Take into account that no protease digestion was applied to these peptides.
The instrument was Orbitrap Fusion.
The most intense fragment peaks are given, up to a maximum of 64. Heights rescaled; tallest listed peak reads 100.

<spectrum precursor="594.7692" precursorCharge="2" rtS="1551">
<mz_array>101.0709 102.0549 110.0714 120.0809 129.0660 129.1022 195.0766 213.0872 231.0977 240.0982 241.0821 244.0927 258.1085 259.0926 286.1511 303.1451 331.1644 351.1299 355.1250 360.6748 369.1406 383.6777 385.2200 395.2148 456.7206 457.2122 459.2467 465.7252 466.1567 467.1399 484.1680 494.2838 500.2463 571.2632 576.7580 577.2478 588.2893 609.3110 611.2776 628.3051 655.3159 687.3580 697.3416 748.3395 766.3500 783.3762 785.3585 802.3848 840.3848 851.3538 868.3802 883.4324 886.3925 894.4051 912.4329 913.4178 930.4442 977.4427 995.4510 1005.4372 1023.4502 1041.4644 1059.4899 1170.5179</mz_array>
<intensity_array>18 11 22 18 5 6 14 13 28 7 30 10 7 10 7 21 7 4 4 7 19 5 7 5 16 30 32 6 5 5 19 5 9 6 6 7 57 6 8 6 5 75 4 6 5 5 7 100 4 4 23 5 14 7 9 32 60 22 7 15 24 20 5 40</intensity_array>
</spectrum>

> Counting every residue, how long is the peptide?
The peptide has 9 residues.

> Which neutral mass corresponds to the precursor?
Neutral mass = 2 × (m/z − 1.00728) = 1187.524 Da.

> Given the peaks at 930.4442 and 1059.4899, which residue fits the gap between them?
The distance between the peaks is 129.0457, which fits the residue mass of glutamate (E), 129.0426.

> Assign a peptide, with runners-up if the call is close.
EEQDVERHF
Probability correct: 0.99

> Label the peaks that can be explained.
{"101.07": "imm. Q", "102.05": "a1", "110.07": "imm. H", "120.08": "imm. F", "231.10": "a2", "240.10": "internal-EQ-H2O", "241.08": "b2-H2O", "244.09": "internal-QD", "258.11": "internal-EQ", "259.09": "b2", "286.15": "internal-ER", "303.15": "y2", "369.14": "b3-H2O", "385.22": "internal-VER", "456.72": "y7-H2O++", "457.21": "y7-NH3++", "459.25": "y3", "465.73": "y7++", "484.17": "b4-H2O", "500.25": "internal-DVER", "571.26": "y4-NH3", "588.29": "y4", "687.36": "y5", "785.36": "y6-NH3", "802.38": "y6", "868.38": "b7-H2O", "886.39": "b7", "912.43": "y7-H2O", "913.42": "y7-NH3", "930.44": "y7", "995.45": "a8", "1005.44": "b8-H2O", "1023.45": "b8", "1059.49": "y8"}

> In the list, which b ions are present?
b2, b7 and b8.